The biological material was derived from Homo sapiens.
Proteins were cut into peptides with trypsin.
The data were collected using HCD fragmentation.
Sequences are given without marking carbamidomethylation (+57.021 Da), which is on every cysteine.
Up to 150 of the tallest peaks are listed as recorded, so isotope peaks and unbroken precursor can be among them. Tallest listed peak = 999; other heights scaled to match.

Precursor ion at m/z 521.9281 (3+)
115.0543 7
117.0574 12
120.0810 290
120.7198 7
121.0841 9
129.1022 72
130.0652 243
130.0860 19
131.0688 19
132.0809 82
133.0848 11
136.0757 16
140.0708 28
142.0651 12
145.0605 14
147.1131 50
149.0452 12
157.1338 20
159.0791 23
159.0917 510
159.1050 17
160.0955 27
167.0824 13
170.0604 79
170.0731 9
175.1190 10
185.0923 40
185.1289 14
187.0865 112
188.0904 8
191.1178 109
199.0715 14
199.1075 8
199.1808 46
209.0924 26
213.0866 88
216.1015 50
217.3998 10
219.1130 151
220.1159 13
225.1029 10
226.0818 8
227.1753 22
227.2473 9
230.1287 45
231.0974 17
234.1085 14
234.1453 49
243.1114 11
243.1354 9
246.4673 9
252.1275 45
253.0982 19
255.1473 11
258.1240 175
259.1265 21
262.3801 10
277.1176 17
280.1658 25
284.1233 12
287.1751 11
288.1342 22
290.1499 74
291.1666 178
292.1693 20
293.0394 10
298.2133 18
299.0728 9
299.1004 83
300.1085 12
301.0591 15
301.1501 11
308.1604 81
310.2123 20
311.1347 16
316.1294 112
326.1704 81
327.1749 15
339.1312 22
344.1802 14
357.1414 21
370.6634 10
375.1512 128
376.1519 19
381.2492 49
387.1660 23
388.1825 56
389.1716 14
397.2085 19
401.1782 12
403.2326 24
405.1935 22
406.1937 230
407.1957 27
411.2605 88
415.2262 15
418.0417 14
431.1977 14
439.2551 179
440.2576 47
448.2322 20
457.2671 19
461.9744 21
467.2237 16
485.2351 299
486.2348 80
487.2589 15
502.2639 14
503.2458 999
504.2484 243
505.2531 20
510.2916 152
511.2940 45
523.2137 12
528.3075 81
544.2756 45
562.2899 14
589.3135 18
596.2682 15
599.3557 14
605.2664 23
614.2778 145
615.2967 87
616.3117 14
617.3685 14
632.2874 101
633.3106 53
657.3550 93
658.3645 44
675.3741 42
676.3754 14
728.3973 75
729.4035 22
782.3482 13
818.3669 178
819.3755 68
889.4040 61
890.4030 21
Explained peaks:
* 147.1131 = y1 +K
* 234.1453 = y2 +S
* 291.1666 = y3 +G
* 406.1937 = y4 +N[+0.9840]
* 503.2458 = y5 +P
* 252.1275 = y5++
* 632.2874 = y6 +E
* 818.3669 = y7 +W
* 889.4040 = y8 +A
* 231.0974 = b2 +ET
* 344.1802 = b3 +I
* 457.2671 = b4 +I
* 528.3075 = b5 +A
* 675.3741 = b6 +F
* 129.1022 = y1-H2O
* 130.0860 = y1-NH3
* 388.1825 = y4-H2O
* 389.1716 = y4-NH3
* 485.2351 = y5-H2O
* 614.2778 = y6-H2O
* 401.1782 = y7-NH3++
* 213.0866 = b2-H2O
* 326.1704 = b3-H2O
* 439.2551 = b4-H2O
* 510.2916 = b5-H2O
* 657.3550 = b6-H2O
* 728.3973 = b7-H2O
* 145.0605 = internal-GS
* 157.1338 = internal-IA-CO
* 185.1289 = internal-IA
* 191.1178 = internal-AF-CO
* 199.1808 = internal-II-CO
* 219.1130 = internal-AF
* 227.1753 = internal-II
* 230.1287 = internal-AW-CO
* 258.1240 = internal-AW
* 288.1342 = internal-WE-CO
* 290.1499 = internal-AFA
* 298.2133 = internal-IIA
* 316.1294 = internal-WE
* 357.1414 = internal-PN[+0.9840]GS
* 387.1660 = internal-AWE
* 403.2326 = internal-IAFA
* 405.1935 = internal-FAW
* 120.0810 = immonium F
* 159.0917 = immonium W
* 121.0841 = immonium F isotope
* 160.0955 = immonium W isotope
* 220.1159 = internal-AF isotope
* 259.1265 = internal-AW isotope
* 292.1693 = y3 isotope
* 327.1749 = b3-H2O isotope
* 407.1957 = y4 isotope
* 440.2576 = b4-H2O isotope
* 486.2348 = y5-H2O isotope
* 504.2484 = y5 isotope
* 505.2531 = y5 2nd isotope
* 511.2940 = b5-H2O isotope
* 658.3645 = b6-H2O isotope
* 676.3754 = b6 isotope
* 729.4035 = b7-H2O isotope
* 819.3755 = y7 isotope
* 890.4030 = y8 isotope
Sequence: ETIIAFAWEPN[+0.9840]GSK
Chance of being right: 0.99
Modifications: deamidation on N11
Chemical formula: C72H106N16O23
Calculated mass: 1562.7617 Da
Bonds covered: 12 of 13
Source protein: Eukaryotic translation initiation factor 3 subunit B (EIF3B, P55884)
Location: 563-576
Taxon: Homo sapiens
Measured neutral mass: 1562.762 Da